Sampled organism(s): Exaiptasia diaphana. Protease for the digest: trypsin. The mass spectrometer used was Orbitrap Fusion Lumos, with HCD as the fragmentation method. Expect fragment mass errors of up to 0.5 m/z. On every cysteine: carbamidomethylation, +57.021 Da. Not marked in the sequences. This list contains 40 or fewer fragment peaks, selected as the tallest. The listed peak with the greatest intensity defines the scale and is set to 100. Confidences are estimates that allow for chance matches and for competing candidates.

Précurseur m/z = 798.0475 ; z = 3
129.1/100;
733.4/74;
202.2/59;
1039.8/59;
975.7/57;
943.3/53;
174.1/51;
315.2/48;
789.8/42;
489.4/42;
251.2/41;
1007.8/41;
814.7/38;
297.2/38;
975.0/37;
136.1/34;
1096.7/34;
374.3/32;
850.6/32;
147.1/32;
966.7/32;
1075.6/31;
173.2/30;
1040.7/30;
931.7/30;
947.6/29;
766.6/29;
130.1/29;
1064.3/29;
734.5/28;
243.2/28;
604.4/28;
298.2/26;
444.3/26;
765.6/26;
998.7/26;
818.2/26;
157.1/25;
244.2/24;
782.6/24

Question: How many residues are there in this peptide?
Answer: A total of 20 residues.

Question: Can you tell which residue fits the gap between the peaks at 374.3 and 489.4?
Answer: Peak-to-peak difference 115.1; matches aspartate (D), residue mass 115.0.

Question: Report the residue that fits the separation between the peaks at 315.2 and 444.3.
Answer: The residue matching the gap of 129.1 is glutamate (E), residue mass 129.0.

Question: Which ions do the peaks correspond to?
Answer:
ion	m/z
y1	147.1
y3	374.3
y4	489.4
y5	604.4
y6	733.4
y8	947.6
y9	1075.6
y13 2+	814.7
y15 2+	931.7
y16 2+	975.0
y17 2+	1039.8
b2	202.2
b3	315.2
b4	444.3
y1-H2O	129.1
b3-H2O	297.2
a2	174.1
imm(Y)	136.1
y6 isotope	734.5

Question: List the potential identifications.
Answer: NSLESYAYNM[Oxidation]KQTIEDDKVK (0.99)